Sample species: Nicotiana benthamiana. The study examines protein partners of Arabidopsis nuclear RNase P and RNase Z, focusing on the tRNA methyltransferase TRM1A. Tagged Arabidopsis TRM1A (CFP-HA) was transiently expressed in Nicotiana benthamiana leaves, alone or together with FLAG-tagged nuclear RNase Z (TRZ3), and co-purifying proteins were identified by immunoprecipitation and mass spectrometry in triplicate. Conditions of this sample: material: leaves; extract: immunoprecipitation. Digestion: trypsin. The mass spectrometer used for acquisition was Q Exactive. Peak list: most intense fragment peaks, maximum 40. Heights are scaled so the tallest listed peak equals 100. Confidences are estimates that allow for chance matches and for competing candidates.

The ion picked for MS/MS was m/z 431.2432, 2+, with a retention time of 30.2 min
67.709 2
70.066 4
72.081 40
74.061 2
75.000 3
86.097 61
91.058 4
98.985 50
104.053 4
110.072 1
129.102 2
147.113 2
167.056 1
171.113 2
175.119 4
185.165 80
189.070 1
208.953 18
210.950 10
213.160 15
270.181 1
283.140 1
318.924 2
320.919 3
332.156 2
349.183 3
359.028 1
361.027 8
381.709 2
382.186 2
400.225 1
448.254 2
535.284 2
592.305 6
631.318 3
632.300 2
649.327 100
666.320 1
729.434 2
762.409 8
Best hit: VIGGSVSSR
Confidence: almost certain, 99%
PTMs: none
Chemical formula: C35H64N12O13
Monoisotopic mass: 860.4716 Da
Bonds covered: 7 of 8
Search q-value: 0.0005
Measured neutral mass: 860.472 Da
Labelled peaks:
649.33: y7
185.17: a2
86.10: L/I immonium
72.08: V immonium
213.16: b2
762.41: y8
592.31: y6
175.12: y1
631.32: y7-18
349.18: y3
535.28: y5
632.30: y7-17
448.25: y4
332.16: y3-17
171.11: internal-IG
381.71: y8^2
270.18: b3